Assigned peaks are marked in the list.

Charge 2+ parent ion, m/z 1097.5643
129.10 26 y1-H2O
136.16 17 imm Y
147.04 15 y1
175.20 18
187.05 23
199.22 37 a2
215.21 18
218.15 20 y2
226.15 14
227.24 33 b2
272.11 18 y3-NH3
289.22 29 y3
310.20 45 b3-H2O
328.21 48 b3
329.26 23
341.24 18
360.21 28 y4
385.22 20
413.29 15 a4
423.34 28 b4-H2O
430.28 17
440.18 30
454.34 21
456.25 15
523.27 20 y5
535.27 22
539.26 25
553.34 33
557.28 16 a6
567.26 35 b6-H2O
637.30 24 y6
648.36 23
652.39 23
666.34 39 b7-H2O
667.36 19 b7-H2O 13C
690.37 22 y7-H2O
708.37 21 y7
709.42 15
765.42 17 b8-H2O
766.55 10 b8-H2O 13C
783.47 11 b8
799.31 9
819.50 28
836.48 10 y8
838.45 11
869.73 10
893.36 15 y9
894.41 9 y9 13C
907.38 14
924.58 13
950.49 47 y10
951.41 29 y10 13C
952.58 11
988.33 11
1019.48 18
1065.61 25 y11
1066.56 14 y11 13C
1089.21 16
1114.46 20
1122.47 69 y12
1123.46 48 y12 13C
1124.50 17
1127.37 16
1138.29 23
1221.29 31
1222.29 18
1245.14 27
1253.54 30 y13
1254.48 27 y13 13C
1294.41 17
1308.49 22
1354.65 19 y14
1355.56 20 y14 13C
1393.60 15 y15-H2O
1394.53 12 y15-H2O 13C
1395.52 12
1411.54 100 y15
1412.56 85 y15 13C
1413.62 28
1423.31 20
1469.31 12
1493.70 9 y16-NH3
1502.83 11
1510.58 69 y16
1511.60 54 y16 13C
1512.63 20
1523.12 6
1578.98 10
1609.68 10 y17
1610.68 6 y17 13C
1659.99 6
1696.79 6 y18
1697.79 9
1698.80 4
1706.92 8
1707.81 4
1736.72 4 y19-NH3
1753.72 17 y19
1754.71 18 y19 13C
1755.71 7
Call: IITIGSVVGTMGN(deam)GGQANYAAAK
Probability correct: 0.95
Mods: deamidation on N13; Elemental formula: C94H156N26O32S; Theoretical neutral mass: 2193.1100 Da; Bonds covered: 21 of 22; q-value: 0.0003; Measured neutral mass: 2193.114 Da; Order not shown by the fragments: none

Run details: Cleaved with trypsin. For these measurements the instrument was Orbitrap Fusion and fragmentation was done by HCD. Fragment masses are of low resolution, good to about 0.5 m/z.